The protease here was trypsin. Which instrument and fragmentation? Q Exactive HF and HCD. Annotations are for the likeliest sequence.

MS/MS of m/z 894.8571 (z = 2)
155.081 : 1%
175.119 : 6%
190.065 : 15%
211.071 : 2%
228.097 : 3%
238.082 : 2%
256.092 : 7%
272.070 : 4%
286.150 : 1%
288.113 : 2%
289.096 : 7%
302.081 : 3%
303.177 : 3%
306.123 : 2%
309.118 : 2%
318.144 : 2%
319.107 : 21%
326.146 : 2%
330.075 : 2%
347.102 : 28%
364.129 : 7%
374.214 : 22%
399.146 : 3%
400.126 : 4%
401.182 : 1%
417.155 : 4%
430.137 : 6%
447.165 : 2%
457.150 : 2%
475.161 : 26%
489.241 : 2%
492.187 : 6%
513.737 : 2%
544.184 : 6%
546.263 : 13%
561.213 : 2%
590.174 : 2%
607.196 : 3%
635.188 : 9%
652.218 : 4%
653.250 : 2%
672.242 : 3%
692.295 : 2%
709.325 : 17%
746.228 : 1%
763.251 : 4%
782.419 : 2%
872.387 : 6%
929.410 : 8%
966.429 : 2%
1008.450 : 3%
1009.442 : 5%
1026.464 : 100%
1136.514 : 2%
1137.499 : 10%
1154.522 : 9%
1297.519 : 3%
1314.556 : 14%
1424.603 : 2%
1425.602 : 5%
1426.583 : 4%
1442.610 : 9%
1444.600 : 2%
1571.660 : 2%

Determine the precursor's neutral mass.
1787.700 Da; that is (m/z − 1.00728) times 2.

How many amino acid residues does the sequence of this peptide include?
A total of 14 residues.

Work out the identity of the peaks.
- 175.119: y1
- 303.177: y2
- 374.214: y3
- 489.241: y4
- 546.263: y5
- 709.325: y6
- 872.387: y7
- 929.410: y8
- 1026.464: y9
- 513.737: y9(2+)
- 1154.522: y10
- 1314.556: y11
- 1442.610: y12
- 1571.660: y13
- 347.102: b2
- 475.161: b3
- 635.188: b4
- 763.251: b5
- 286.150: y2-NH3
- 692.295: y6-NH3
- 1008.450: y9-H2O
- 1009.442: y9-NH3
- 1136.514: y10-H2O
- 1137.499: y10-NH3
- 1297.519: y11-NH3
- 1424.603: y12-H2O
- 457.150: b3-H2O
- 746.228: b5-NH3
- 190.065: a1
- 319.107: a2
- 447.165: a3
- 607.196: a4
- 155.081: PG internal
- 289.096: QC(cam) internal
- 318.144: PGY internal
- 417.155: QC(cam)Q internal

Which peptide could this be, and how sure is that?
  (cam)-C(cam)EQC(cam)QPGYYGDAQR (confidence 90%)